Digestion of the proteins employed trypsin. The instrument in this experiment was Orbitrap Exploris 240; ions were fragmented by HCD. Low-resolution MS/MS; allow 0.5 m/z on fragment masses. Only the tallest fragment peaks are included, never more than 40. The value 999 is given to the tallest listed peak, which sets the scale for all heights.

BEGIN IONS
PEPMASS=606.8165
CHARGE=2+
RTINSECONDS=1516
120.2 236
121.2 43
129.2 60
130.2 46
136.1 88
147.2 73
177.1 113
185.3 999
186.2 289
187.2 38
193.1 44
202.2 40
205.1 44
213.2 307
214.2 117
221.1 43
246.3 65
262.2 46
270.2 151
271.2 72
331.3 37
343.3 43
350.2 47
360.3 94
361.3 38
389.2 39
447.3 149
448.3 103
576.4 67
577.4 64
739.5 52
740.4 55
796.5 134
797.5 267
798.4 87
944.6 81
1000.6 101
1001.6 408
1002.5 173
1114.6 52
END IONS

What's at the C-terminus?
It is lysine (K).

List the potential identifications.
- VLGFGYESNVK: 0.99

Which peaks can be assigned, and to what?
147.2 -> y1, 246.3 -> y2, 360.3 -> y3, 447.3 -> y4, 576.4 -> y5, 739.5 -> y6, 796.5 -> y7, 1000.6 -> y9, 213.2 -> b2, 270.2 -> b3, 129.2 -> y1-H2O, 343.3 -> y3-NH3, 185.3 -> a2, 389.2 -> a4, 120.2 -> imm F, 136.1 -> imm Y